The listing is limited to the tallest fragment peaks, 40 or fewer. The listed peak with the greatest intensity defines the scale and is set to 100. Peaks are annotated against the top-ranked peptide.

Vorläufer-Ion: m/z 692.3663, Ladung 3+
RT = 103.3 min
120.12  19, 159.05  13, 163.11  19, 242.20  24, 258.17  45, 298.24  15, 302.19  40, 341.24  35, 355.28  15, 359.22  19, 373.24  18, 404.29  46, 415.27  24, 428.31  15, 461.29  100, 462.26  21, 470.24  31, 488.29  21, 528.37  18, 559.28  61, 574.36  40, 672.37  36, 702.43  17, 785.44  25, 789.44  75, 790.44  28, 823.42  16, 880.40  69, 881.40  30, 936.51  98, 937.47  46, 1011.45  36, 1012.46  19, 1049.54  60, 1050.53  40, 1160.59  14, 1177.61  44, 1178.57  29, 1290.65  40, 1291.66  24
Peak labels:
120.12 imm F
159.05 b1
258.17 b2
341.24 b3-H2O
359.22 b3
404.29 y3
461.29 y4
462.26 y4 isotope
470.24 b4-H2O
488.29 b4
559.28 b5
574.36 y5
672.37 b6
702.43 y6
785.44 b7
789.44 y7
790.44 y7 isotope
936.51 y8
937.47 y8 isotope
1049.54 y9
1050.53 y9 isotope
1160.59 y10-NH3
1177.61 y10
1178.57 y10 isotope
1290.65 y11
1291.66 y11 isotope
Candidate: [Carbamyl]-DVTEALILQLFSQIGPC[Carbamidomethyl]K
Confidence in the match: good, 85%
Close rivals: none of these - speculative, 15%
Modifications: carbamylation on the N-terminus and carbamidomethylation on C17; Formula: C92H151N23O29S; Precursor mass error: +0.1 ppm; Bonds covered: 15 of 17; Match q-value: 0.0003; Protein match: Cytotoxic granule associated RNA binding protein TIA1 (TIA1, P31483); Protein's organism: Homo sapiens; Neutral mass: 2074.077 Da

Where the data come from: Sample source (organism): Homo sapiens. Digestion enzyme: trypsin. The fragmentation method was HCD, and the measurements were made on Orbitrap Fusion Lumos. Fragments were measured at unit resolution, so match them within 0.5 m/z.